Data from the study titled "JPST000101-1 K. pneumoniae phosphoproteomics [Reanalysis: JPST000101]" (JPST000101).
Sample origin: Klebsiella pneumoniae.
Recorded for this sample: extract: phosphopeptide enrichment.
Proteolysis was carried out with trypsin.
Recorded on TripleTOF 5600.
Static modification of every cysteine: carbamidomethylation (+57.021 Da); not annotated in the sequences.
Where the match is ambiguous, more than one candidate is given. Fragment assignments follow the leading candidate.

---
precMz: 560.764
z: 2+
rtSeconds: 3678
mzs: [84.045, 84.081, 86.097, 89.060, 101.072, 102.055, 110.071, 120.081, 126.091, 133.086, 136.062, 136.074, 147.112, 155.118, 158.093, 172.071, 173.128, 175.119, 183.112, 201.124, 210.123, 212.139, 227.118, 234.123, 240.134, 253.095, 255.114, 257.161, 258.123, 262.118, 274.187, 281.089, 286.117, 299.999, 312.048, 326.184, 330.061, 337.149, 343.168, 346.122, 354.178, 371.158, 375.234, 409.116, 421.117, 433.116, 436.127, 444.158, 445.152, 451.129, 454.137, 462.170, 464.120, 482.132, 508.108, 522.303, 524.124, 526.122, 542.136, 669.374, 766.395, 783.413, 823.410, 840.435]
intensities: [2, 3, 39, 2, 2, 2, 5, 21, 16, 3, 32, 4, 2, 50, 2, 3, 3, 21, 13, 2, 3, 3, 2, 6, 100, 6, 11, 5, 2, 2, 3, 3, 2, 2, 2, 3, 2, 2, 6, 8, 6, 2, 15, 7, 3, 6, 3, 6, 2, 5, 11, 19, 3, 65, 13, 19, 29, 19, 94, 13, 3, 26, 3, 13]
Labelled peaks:
175.119,y1
274.187,y2
375.234,y3
522.303,y4
669.374,y5
783.413,y6
840.435,y7
281.089,b2
158.093,y1-NH3
257.161,y2-NH3
326.184,y5-H2O++
766.395,y6-NH3
823.410,y7-NH3
183.112,b2-H3PO4
240.134,b3-H3PO4
354.178,b4-H3PO4
253.095,a2
86.097,L/I immonium
120.081,F immonium
Best hit: S[Phospho]LGNFFTVR (99%)
Calculated monoisotopic mass: 1119.5114 Da
Explained intensity: 40%
Stretches of unproven order: S1-L2